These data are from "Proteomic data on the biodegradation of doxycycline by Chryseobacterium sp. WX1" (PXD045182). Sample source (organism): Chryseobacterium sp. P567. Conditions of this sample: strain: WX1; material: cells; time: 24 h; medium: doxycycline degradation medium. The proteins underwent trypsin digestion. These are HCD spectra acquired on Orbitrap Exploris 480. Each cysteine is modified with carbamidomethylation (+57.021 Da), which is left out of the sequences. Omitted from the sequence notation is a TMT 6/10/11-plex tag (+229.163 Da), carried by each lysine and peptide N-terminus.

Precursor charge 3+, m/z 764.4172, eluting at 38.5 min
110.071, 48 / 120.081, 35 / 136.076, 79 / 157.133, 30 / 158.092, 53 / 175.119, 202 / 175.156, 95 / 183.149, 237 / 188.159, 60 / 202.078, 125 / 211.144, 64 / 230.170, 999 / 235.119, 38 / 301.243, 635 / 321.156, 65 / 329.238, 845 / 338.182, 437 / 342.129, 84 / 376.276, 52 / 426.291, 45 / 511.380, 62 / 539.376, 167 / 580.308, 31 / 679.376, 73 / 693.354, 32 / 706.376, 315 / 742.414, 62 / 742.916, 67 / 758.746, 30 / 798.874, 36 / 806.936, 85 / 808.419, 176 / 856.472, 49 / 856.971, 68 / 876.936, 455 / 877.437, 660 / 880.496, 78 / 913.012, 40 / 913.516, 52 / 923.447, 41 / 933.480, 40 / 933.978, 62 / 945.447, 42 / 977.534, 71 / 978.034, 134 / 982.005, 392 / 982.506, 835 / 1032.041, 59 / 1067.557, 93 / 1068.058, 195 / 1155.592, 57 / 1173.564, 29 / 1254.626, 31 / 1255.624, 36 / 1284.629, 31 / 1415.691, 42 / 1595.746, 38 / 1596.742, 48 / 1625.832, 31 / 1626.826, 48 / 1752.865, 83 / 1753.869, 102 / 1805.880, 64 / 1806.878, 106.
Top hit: VPIPEDMKDEVLEYR [0.99]
PTMs: only the fixed ones; Monoisotopic mass: 2290.2285 Da; Mass error: +0.6 ppm; Intensity explained: 84%; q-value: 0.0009; Neutral mass: 2290.230 Da; Specificity: one end was not made by the enzyme; Stretches of unproven order: P4-D6, M7-K8
Fragment ions: [(230.170, "whole tag"), (329.238, "b1+"), (982.506, "y14++ isotope"), (877.437, "y12++ isotope"), (301.243, "a1+"), (876.936, "y12++"), (338.182, "y2+"), (982.005, "y14++"), (706.376, "y9++"), (183.149, "int(PI-CO)"), (175.119, "y1+"), (808.419, "y6+"), (539.376, "b3+"), (978.034, "b13++ isotope"), (1753.869, "y12+ isotope"), (806.936, "b10++"), (342.129, "int(PED)"), (1752.865, "y12+"), (136.076, "imm. Y"), (880.496, "b6+"), (679.376, "y5+"), (977.534, "b13++"), (856.971, "b11++ isotope"), (742.916, "b9++ isotope"), (321.156, "y2-NH3+"), (211.144, "int(PI)"), (742.414, "b9++"), (511.380, "a3+"), (933.978, "y13++ isotope"), (158.092, "y1-NH3+"), (913.516, "b12++ isotope"), (856.472, "b11++"), (426.291, "b2+"), (923.447, "y7+"), (913.012, "b12++"), (933.480, "y13++"), (580.308, "y4+"), (758.746, "parent-NH3+++")]